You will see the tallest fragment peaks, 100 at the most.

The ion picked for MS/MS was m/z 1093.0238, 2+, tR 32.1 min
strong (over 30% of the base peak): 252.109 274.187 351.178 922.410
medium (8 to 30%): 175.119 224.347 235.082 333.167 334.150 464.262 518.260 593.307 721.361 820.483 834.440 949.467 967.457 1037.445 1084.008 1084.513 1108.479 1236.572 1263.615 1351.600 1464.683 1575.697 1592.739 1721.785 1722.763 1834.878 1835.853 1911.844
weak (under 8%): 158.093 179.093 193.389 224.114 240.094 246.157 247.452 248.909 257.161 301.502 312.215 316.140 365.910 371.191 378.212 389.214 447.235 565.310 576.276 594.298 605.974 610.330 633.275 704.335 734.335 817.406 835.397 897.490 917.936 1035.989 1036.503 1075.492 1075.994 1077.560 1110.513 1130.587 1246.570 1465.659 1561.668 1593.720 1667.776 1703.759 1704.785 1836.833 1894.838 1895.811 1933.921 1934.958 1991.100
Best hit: NHVLEQLDKADSTTDEDVR, confident, 99%
Formula: C89H145N27O37; Mass error: +1.6 ppm; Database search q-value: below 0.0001; Taxon: Streptomyces peucetius
Fragment assignments:
y1-NH3: 158.093
y1: 175.119
a2: 224.114
b2-NH3: 235.082
b2: 252.109
y2-NH3: 257.161
y2: 274.187
b3-H2O: 333.167
b3-NH3: 334.150
b3: 351.178
internal LEQ: 371.191
y3: 389.214
b4-NH3: 447.235
b4: 464.262
y4: 518.260
a5: 565.310
b5-NH3: 576.276
b5: 593.307
y5: 633.275
b6-NH3: 704.335
b6: 721.361
y6: 734.335
b7-NH3: 817.406
b7: 834.440
y16++: 917.936
y8: 922.410
b8: 949.467
y17++: 967.457
y18++: 1035.989
y9: 1037.445
b9: 1077.560
precursor-H2O++: 1084.008
precursor-NH3++: 1084.513
y10: 1108.479
b10-H2O: 1130.587
y11: 1236.572
b11: 1263.615
y12: 1351.600
y13: 1464.683
y14-NH3: 1575.697
y14: 1592.739
b15: 1667.776
y15-H2O: 1703.759
y15-NH3: 1704.785
y15: 1721.785
y16: 1834.878
b17-NH3: 1894.838
b17: 1911.844
y17: 1933.921

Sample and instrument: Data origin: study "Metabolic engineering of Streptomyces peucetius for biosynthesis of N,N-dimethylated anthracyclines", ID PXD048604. Source organism: Streptomyces peucetius subsp. caesius. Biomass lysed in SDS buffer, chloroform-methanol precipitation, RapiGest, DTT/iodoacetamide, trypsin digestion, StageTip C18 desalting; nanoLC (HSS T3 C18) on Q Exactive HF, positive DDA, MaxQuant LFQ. Cleavage enzyme: trypsin. Tandem mass spectra were obtained on Q Exactive HF by means of HCD fragmentation.